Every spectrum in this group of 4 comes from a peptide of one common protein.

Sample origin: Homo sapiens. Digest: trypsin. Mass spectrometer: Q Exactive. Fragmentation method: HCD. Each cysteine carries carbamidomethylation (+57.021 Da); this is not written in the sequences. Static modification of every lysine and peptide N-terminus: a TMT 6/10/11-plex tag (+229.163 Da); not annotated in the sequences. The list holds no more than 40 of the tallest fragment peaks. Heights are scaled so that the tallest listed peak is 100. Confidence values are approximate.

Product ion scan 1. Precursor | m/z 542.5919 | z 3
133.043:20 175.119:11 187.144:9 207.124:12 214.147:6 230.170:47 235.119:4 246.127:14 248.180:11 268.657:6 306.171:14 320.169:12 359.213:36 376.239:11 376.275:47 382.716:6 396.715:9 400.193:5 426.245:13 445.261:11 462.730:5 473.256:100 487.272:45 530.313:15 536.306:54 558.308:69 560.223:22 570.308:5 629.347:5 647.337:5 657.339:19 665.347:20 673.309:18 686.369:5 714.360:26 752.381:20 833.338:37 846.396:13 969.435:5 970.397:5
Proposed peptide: ENPSGCSECK
ID confidence: 0.99
Alternative assignments: none
Fragment matches: imm(C(cam)) at 133.043, intact tag at 230.170, y2++ at 268.657, b1 at 359.213, y1 at 376.275, a2 at 445.261, b2 at 473.256, y2 at 536.306, b3 at 570.308, a4 at 629.347, y3-H2O at 647.337, b4 at 657.339, y3 at 665.347, a5 at 686.369, b5 at 714.360, y4 at 752.381, y6 at 969.435

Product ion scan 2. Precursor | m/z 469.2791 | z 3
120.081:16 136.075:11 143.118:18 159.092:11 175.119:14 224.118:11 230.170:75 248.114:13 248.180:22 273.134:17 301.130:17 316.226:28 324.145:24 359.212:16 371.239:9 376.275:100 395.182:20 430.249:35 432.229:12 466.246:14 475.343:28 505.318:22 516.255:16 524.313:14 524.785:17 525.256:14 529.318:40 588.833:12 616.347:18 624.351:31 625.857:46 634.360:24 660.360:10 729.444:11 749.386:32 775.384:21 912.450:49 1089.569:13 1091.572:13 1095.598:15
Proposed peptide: EAVMDRVK
ID confidence: 0.99
Alternative assignments: none
Fragment matches: intact tag at 230.170, y3++ at 316.226, b1 at 359.212, y1 at 376.275, b2 at 430.249, b6++ at 466.246, y2 at 475.343, y7++ at 524.313, b3 at 529.318, b4 at 660.360, y4-NH3 at 729.444, b5 at 775.384

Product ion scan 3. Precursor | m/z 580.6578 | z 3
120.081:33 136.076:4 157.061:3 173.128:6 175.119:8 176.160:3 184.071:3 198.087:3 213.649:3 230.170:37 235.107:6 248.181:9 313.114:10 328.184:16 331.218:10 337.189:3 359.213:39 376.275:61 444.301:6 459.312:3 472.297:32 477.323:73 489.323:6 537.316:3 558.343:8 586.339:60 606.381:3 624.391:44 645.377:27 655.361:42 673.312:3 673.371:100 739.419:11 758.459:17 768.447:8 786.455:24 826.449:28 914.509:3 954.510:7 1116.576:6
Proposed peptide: EINSLQSDFTK
ID confidence: 0.99
Alternative assignments: none
Fragment matches: imm(F) at 120.081, intact tag at 230.170, a1 at 331.218, b1 at 359.213, y1 at 376.275, a2 at 444.301, y2-H2O at 459.312, b2 at 472.297, y2 at 477.323, a3 at 558.343, b3 at 586.339, y3-H2O at 606.381, y3 at 624.391, a4 at 645.377, b4-H2O at 655.361, b4 at 673.371, y4 at 739.419, a5 at 758.459, b5-H2O at 768.447, b5 at 786.455, y5 at 826.449, b6 at 914.509, y6 at 954.510, b8 at 1116.576

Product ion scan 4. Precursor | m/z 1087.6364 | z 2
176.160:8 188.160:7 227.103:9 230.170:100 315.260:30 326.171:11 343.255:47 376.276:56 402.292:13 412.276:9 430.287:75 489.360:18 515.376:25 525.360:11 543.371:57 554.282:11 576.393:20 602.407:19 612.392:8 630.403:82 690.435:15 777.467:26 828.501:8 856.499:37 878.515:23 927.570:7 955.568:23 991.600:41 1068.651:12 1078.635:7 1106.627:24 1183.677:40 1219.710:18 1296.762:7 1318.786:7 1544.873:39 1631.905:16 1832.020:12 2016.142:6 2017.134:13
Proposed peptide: LSLSPEVLDLTSNSLK
ID confidence: 0.99
Alternative assignments: none
Fragment matches: int(PE) at 227.103, intact tag at 230.170, a1 at 315.260, int(PEV) at 326.171, b1 at 343.255, y1 at 376.276, a2 at 402.292, b2-H2O at 412.276, b2 at 430.287, y2 at 489.360, a3 at 515.376, b3-H2O at 525.360, b3 at 543.371, int(PEVLD) at 554.282, y3 at 576.393, a4 at 602.407, b4-H2O at 612.392, b4 at 630.403, y4 at 690.435, y5 at 777.467, a6 at 828.501, b6 at 856.499, y6 at 878.515, a7 at 927.570, b7 at 955.568, y7 at 991.600, b8 at 1068.651, precursor-H2O++ at 1078.635, y8 at 1106.627, b9 at 1183.677, y9 at 1219.710, b10 at 1296.762, y10 at 1318.786, y12 at 1544.873, y13 at 1631.905, y15 at 1832.020

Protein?
Laminin subunit alpha-3 (LAMA3, Q16787).